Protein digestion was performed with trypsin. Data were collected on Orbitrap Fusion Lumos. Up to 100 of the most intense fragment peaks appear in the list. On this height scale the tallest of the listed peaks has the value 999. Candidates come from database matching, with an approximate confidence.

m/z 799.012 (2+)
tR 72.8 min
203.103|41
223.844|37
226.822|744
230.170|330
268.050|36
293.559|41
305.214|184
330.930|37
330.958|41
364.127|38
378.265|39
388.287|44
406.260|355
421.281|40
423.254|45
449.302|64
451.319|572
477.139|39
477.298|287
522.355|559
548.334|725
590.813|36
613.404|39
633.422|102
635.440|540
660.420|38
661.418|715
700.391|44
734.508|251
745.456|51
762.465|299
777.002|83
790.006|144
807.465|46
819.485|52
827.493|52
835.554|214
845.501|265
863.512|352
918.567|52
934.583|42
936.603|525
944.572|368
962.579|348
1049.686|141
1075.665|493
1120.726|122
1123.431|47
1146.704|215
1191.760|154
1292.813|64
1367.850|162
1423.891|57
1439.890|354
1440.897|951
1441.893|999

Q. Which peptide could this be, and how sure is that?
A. [+304.2071]-TAAITTVLAK[+304.2071] (0.99)

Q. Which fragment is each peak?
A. 203.103 (int. TT), 305.214 (cleaved tag), 378.265 (a1), 406.260 (b1), 449.302 (a2), 451.319 (y1), 477.298 (b2), 522.355 (y2), 548.334 (b3), 633.422 (a4), 635.440 (y3), 661.418 (b4), 734.508 (y4), 762.465 (b5), 790.006 (precursor-H2O^2+), 835.554 (y5), 845.501 (b6-H2O), 863.512 (b6), 934.583 (a7), 936.603 (y6), 944.572 (b7-H2O), 962.579 (b7), 1049.686 (y7), 1075.665 (b8), 1120.726 (y8), 1146.704 (b9), 1191.760 (y9)

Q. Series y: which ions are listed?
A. y1, y2, y3, y4, y5, y6, y7, y8 and y9.

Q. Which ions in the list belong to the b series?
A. b1, b2, b3, b4, b5, b6, b7, b8 and b9.